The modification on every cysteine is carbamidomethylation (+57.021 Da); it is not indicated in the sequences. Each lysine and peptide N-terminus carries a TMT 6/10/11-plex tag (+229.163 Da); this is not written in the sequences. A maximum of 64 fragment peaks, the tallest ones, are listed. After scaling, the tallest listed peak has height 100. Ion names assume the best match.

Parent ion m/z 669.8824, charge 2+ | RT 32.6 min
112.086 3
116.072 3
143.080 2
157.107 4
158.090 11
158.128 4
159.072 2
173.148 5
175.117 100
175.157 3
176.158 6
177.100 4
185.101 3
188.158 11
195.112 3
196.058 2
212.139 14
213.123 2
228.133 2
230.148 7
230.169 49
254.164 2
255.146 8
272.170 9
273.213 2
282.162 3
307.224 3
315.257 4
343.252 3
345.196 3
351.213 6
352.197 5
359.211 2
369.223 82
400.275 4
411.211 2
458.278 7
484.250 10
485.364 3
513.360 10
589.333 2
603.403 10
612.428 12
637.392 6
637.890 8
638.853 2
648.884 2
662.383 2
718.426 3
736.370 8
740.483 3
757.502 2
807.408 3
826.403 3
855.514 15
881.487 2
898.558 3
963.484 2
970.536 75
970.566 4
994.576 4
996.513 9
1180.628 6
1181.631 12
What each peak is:
y1: 175.117
y2: 272.170
y3: 369.223
y4: 484.250
y7: 826.403
y9: 996.513
b1: 343.252
b2: 400.275
b3: 513.360
b4: 612.428
b5: 740.483
b6: 855.514
b7: 970.536
y1-H2O: 157.107
y1-NH3: 158.090
y2-NH3: 255.146
y3-H2O: 351.213
y3-NH3: 352.197
a1: 315.257
a3: 485.364
int. PP: 195.112
int. VQ: 228.133
immonium R-NH3: 112.086
intact tag: 230.169
Proposed peptides:
* LGLVQDDPPR, 99%
Formula: C56[13C]4H100N15[15N]O18 | Explained intensity: 72% | Backbone bonds with an ion: 9 of 9 | Source protein: Uncharacterized protein (HaLaN_28657, A0A6A0ADG8) | Neutral mass: 1337.750 Da | Residues whose order the peaks leave open: none

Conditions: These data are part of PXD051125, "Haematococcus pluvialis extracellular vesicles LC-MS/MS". Recorded for this sample: organism: Haematococcus pluvialis; material: extracellular vesicles from culture medium; treatment: high light (350 µmol/m2/s) and sodium acetate (45 mM) stress; extract: exosome protein extraction kit, tryptic peptides; method: TMT labelling, HPLC fractionation, LC-MS/MS. Peptides were produced with trypsin as the protease.